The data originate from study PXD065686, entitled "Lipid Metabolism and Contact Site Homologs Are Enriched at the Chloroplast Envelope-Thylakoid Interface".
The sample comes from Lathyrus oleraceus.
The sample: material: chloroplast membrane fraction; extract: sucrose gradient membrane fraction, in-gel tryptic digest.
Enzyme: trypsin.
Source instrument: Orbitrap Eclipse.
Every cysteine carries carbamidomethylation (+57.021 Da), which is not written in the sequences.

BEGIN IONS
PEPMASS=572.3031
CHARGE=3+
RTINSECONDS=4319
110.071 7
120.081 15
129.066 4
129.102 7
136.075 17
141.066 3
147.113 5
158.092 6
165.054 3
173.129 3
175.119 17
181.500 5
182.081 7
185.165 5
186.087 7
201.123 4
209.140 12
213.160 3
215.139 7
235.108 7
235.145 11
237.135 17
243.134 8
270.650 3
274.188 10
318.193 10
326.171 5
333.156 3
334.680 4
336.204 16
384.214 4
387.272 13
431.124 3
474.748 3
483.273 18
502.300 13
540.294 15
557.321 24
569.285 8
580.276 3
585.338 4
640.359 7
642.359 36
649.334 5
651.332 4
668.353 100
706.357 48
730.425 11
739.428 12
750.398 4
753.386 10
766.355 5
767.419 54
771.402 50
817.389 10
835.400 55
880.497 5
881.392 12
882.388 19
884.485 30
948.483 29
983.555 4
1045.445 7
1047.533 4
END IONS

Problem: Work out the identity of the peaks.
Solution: {"imm H": 110.071, "imm F": 120.081, "y1-NH3": 158.092, "y1": 175.119, "internal-VL-CO": 185.165, "internal-GQ": 186.087, "a2": 209.140, "internal-VL": 213.160, "internal-LE-CO": 215.139, "b2": 237.135, "internal-LE": 243.134, "b5^2": 270.650, "y2": 274.188, "b3-H2O": 318.193, "internal-FGQ": 333.156, "b6^2": 334.680, "b3": 336.204, "b7^2": 384.214, "y3": 387.272, "y8^2": 474.748, "b4": 483.273, "y4": 502.300, "b5": 540.294, "y5-CH4SO": 585.338, "a6": 640.359, "y6-CH4SO": 642.359, "y5": 649.334, "b6-NH3": 651.332, "b6": 668.353, "y6": 706.357, "a7": 739.428, "b7-NH3": 750.398, "b7": 767.419, "y7-CH4SO": 771.402, "y7-H2O": 817.389, "y7": 835.400, "b8": 880.497, "y8-CH4SO": 884.485, "y8": 948.483, "y9-CH4SO": 983.555}

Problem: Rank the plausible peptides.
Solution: HVVFGQVLEGM[+15.9949]DIVR - 99%

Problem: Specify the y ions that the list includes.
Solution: y1, y2, y3, y4, y5, y6, y7 and y8.

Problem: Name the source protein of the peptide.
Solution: Peptidyl-prolyl cis-trans isomerase (KIW84_066604, A0A9D5ABT5, Pisum sativum), residues 207 to 221.

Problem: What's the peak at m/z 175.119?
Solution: Peak m/z 175.119 -> y1: the last residue (R), charge 1+.